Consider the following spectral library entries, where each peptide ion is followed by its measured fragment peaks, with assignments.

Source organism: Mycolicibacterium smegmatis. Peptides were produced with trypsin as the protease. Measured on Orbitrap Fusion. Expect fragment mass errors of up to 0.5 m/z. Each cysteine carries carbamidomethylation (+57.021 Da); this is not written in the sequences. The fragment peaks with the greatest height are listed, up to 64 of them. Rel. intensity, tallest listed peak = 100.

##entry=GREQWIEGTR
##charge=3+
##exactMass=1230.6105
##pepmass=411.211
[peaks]
129.20 26%
130.14 44%
131.07 9%
132.13 7%
136.11 37%
155.12 9%
157.15 12% y(1)-H2O
158.07 32%
159.06 76% immonium W
160.08 10%
170.11 8%
173.23 12%
175.18 76% y(1)
176.07 12%
185.08 16%
187.15 17%
197.17 25% b(2)-NH3
198.17 9%
199.15 7%
214.17 17% b(2)
215.08 9%
223.24 8%
224.03 7%
228.35 11%
229.16 7%
242.13 8%
243.18 8%
254.12 13%
270.21 18%
271.21 11%
288.27 15% y(5)(2+)
297.75 29%
306.82 52%
315.25 60% a(3)
333.20 59% y(3)
343.25 31% b(3)
359.26 19%
360.23 17%
361.10 9%
431.20 17%
443.34 21%
444.20 40%
454.02 16%
462.29 100% y(4)
463.36 22% y(4)+i
470.37 16%
471.26 54% b(4)
511.38 8%
539.22 8%
550.90 7%
557.45 7%
567.33 19%
574.44 9%
575.30 43% y(5)
613.44 16%
629.37 59%
630.37 24%
640.24 7%
657.32 34% b(5)
658.53 9%
737.49 9%
738.47 7%
743.61 8%
761.50 6% y(6)
Conf.: 0.99

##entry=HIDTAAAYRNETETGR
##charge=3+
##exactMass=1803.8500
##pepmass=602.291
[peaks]
129.24 5%
136.09 30% immonium Y
137.07 7%
138.12 4%
158.07 4%
173.13 3%
175.17 12% y(1)
178.10 9%
181.13 24%
182.15 7%
199.08 3%
206.17 3%
207.16 3%
223.18 61% a(2)
224.18 6%
233.18 3% b(2)-H2O
244.14 2%
251.18 24% b(2)
252.14 4%
296.07 5%
307.09 3%
320.21 3%
324.15 6%
325.20 4%
333.20 6% y(3)
348.27 4% b(3)-H2O
366.13 4% b(3)
377.24 5%
378.20 3%
422.49 3% b(8)(2+)
430.28 2%
505.31 5%
563.34 8% y(5)
570.53 21%
596.53 3%
618.38 4%
619.38 4%
634.46 4% y(11)(2+)
670.15 9% y(12)(2+)
698.61 4%
705.44 4%
706.41 6%
711.61 4%
720.58 37% y(13)(2+)
721.48 9%
769.53 9%
778.13 100% y(14)(2+)
778.96 29%
792.45 6%
793.42 9%
806.41 6% y(7)
834.35 27% y(15)(2+)
835.03 46%
863.51 3%
879.47 21%
880.46 35%
881.46 12%
945.45 3%
1011.66 3%
1040.43 7%
1041.43 3%
1179.54 3%
1180.55 3%
1250.60 3%
Conf.: 0.99